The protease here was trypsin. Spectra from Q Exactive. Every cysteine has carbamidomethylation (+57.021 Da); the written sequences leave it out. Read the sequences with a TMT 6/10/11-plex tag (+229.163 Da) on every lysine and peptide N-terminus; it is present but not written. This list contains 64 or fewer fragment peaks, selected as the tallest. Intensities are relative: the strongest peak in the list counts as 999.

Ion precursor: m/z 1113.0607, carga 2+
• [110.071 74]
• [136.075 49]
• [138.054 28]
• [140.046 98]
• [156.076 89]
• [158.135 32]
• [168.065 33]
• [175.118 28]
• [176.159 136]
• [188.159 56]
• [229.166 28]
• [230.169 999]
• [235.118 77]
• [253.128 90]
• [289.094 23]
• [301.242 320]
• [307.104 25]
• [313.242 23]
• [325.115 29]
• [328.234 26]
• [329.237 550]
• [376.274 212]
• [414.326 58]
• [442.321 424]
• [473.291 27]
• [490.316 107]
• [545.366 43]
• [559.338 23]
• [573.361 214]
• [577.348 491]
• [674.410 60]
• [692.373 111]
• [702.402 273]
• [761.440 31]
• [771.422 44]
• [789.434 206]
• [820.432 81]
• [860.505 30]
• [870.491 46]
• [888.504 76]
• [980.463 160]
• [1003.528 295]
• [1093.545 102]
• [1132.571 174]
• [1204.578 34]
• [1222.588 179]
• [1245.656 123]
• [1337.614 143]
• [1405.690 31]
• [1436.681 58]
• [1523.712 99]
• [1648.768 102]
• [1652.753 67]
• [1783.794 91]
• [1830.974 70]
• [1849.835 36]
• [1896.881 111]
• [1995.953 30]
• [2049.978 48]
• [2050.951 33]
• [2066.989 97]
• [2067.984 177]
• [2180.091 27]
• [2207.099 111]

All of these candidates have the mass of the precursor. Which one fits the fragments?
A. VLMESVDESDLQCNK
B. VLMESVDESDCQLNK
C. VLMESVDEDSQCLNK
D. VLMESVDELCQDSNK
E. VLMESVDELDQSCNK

Candidate D, VLMESVDELCQDSNK.

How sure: 0.99
Assigned peaks: y1 +K (376.274), y2 +N (490.316), y3 +S (577.348), y4 +D (692.373), y5 +Q (820.432), y6 +C (980.463), y7 +L (1093.545), y8 +E (1222.588), y9 +D (1337.614), y10 +V (1436.681), y11 +S (1523.712), y12 +E (1652.753), y13 +M (1783.794), y14 +L (1896.881), b1 +V (329.237), b2 +L (442.321), b3 +M (573.361), b4 +E (702.402), b5 +S (789.434), b6 +V (888.504), b7 +D (1003.528), b8 +E (1132.571), b9 +L (1245.656), b10 +C (1405.690), b12 +QD (1648.768), b14 +SN (1849.835), y2-17 (473.291), y3-18 (559.338), y8-18 (1204.578), b5-18 (771.422), b6-18 (870.491), a1 (301.242), a2 (414.326), a3 (545.366), a4 (674.410), a5 (761.440), a6 (860.505), int CQ (289.094), tag ion (230.169)